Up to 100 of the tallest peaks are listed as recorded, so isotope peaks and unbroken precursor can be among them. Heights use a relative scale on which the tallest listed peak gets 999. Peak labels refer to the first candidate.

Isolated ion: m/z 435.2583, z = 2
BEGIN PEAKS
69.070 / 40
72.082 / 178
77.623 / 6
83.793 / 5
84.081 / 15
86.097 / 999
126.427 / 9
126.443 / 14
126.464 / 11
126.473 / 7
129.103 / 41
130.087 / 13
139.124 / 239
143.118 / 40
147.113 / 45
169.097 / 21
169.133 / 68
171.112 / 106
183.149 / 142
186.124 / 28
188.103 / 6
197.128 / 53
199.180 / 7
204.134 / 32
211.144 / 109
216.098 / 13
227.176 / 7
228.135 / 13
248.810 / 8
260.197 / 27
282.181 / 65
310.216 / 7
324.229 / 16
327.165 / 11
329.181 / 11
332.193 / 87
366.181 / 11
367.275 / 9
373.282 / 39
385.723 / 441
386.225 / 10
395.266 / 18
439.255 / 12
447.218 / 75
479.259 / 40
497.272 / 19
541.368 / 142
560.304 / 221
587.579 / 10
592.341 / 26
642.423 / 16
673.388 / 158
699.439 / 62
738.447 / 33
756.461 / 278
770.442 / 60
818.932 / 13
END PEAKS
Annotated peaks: y(1) +K (147.113) | y(2) +G (204.134) | y(4) +GA (332.193) | y(5) +D (447.218) | y(6) +L (560.304) | y(7) +L (673.388) | y(8) +P (770.442) | y(8)++ (385.723) | b(2) +VP (197.128) | b(3) +L (310.216) | y(1)-H2O (129.103) | y(1)-NH3 (130.087) | y(2)-H2O (186.124) | a(2) (169.133) | internal PL-CO (183.149) | internal LL-CO (199.180) | internal PL (211.144) | internal LL (227.176) | internal PLL (324.229) | internal PLLD (439.255) | imm. V (72.082) | imm. K-NH3 (84.081) | imm. L/I (86.097) | y(8)++ M+1 (386.225)
Best hit: VPLLDGAGK
Estimated probability: 99%
Other contenders: none
Formula: C39H68N10O12; Explained intensity: 67%; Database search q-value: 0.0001; Stretches of unproven order: G6-A7
Likely co-fragmented peptide: IGGTPALLK/2 at m/z 435.28, with b(2) (171.112) | b(3) (228.135) | y(2) (260.197) | b(4) (329.181) | y(3) (373.282) | b(6) (497.272) | y(5) (541.368) | y(6) (642.423) | y(7) (699.439) | y(8) (756.461)

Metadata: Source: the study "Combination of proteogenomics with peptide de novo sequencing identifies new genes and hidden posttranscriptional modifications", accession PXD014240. The biological source of the sample is Sordaria macrospora. Conditions of this sample: strain: R19027 (wild type); genotype: wild type; genome: PRJNA391581; material: mycelium; time: 7 days; medium: BMM liquid medium; method: trypsin digestion, pH 8. The digesting enzyme was trypsin.